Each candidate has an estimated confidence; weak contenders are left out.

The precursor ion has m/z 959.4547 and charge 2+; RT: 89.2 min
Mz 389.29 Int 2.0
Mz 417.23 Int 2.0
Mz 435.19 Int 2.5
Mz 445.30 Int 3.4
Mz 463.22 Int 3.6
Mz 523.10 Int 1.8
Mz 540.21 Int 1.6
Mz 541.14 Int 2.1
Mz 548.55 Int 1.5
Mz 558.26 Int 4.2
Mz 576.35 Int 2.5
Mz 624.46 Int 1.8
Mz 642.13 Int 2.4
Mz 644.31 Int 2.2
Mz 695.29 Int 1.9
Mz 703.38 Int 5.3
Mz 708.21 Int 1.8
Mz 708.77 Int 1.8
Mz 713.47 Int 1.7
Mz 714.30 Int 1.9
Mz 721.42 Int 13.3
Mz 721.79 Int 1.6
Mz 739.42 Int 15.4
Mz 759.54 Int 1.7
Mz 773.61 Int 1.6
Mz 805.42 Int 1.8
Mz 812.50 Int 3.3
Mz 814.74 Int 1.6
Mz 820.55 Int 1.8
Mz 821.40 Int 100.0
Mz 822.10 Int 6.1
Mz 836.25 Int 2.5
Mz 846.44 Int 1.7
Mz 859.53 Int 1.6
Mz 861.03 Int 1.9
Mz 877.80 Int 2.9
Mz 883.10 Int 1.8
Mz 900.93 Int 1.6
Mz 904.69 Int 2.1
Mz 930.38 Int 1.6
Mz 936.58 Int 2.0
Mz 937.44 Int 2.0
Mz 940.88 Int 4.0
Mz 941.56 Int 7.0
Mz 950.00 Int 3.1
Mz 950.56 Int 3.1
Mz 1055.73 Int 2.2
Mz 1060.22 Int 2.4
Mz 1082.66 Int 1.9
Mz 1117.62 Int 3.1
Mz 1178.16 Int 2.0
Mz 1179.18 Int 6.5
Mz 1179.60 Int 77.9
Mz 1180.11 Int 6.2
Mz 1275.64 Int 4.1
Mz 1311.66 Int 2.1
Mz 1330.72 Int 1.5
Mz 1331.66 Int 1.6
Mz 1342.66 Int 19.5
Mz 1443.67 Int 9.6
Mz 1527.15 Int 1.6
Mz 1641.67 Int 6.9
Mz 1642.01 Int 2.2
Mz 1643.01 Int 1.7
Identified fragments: y3+ (389.29), b5-H2O+ (558.26), b5+ (576.35), b6-H2O+ (721.42), b6+ (739.42), y14-H2O++ (812.50), y14++ (821.40), p-H2O++ (950.56), y10+ (1179.60), y11+ (1342.66), y12+ (1443.67), y14+ (1641.67)
ID: YLPTTYPSTFENDIEK
Match confidence: very high, 99%
Error: -5.0 ppm
Explained intensity: 66%
Backbone bonds with an ion: 5 of 15
Source protein: Glutathione peroxidase (AB1Y20_011710, A0AB34IIY4)
Protein's organism: Prymnesium parvum

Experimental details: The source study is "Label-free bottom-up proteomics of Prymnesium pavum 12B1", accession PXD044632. The sample was sourced from Prymnesium parvum. Lyophilized cells lysed in urea/SDS buffer, sonicated, reduced (DTT), alkylated (IAA), trypsin digested; nanoLC C18 (150 mm) 183-min gradient, Orbitrap Fusion positive mode, data-dependent HCD with ion-trap MS2. The sample: strain: 12B1; material: lyophilized cell pellet; extract: tryptic peptides (urea/SDS lysate). Proteins were subjected to digestion with trypsin. MS2 spectra: CID, acquired on Orbitrap Fusion. Fragment m/z values are accurate only to about 0.5.